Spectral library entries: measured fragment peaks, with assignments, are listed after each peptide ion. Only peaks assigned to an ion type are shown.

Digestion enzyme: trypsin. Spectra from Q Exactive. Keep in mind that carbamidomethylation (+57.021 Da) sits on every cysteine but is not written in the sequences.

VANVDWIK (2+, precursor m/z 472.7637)
```
129.102(31.9) <y1-H2O>
130.086(29.4) <y1-NH3>
143.118(100.0) <a2>
147.113(56.3) <y1>
159.092(26.8) <imm W>
171.112(58.6) <b2>
186.088(14.7) <int. AN>
186.124(16.2) <int. NV-CO>
214.119(23.7) <int. NV>
260.197(59.3) <y2>
285.156(11.2) <b3>
302.112(22.4) <int. DW>
329.146(34.6) <int. NVD>
400.184(17.1) <int. ANVD>
446.276(39.6) <y3>
515.225(26.4) <int. NVDW>
561.302(41.0) <y4>
660.370(22.2) <y5>
757.384(5.9) <y6-NH3>
774.413(64.3) <y6>
845.452(60.7) <y7>
```
How sure: confident, 99%

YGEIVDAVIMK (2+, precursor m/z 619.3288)
```
104.054(2.2) <imm M>
129.102(8.0) <y1-H2O>
136.076(100.0) <imm Y>
147.113(11.8) <y1>
171.114(2.3) <int. AV>
193.097(6.7) <a2>
221.092(11.5) <b2>
278.153(16.7) <y2>
286.140(11.9) <int. VDA>
300.156(3.7) <int. GEI>
391.236(17.8) <y3>
399.225(19.8) <int. GEIV>
490.307(4.1) <y4>
561.343(7.8) <y5>
676.371(16.2) <y6>
1017.555(3.0) <y9>
1074.591(9.9) <y10>
```
How sure: confident, 98%

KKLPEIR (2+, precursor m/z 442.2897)
```
101.108(7.0) <a1>
158.092(4.1) <y1-NH3>
175.119(24.9) <y1>
227.102(6.5) <int. PE>
240.170(8.8) <b2-NH3>
257.197(10.8) <b2>
271.178(3.6) <y2-NH3>
288.202(54.3) <y2>
340.185(5.6) <int. LPE>
352.269(6.7) <b3-H2O>
353.258(5.3) <b3-NH3>
370.280(10.4) <b3>
433.777(6.0) <prec-NH3 2+>
497.273(9.1) <y4-NH3>
514.298(100.0) <y4>
609.366(3.5) <y5-H2O>
610.359(3.6) <y5-NH3>
627.381(88.2) <y5>
755.477(56.2) <y6>
```
How sure: confident, 99%

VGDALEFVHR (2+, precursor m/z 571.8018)
```
110.072(12.4) <imm H>
120.081(24.2) <imm F>
129.102(30.9) <a2>
157.097(25.5) <b2>
175.119(85.6) <y1>
244.092(22.5) <int. GDA>
272.124(47.4) <b3>
295.151(12.4) <y2-NH3>
312.179(23.7) <y2>
315.167(18.9) <a4>
343.162(19.7) <b4>
411.250(19.4) <y3>
558.314(64.5) <y4>
669.349(11.1) <y5-H2O>
687.357(100.0) <y5>
800.442(54.8) <y6>
871.479(26.9) <y7>
986.505(25.5) <y8>
1043.524(50.7) <y9>
```
How sure: confident, 99%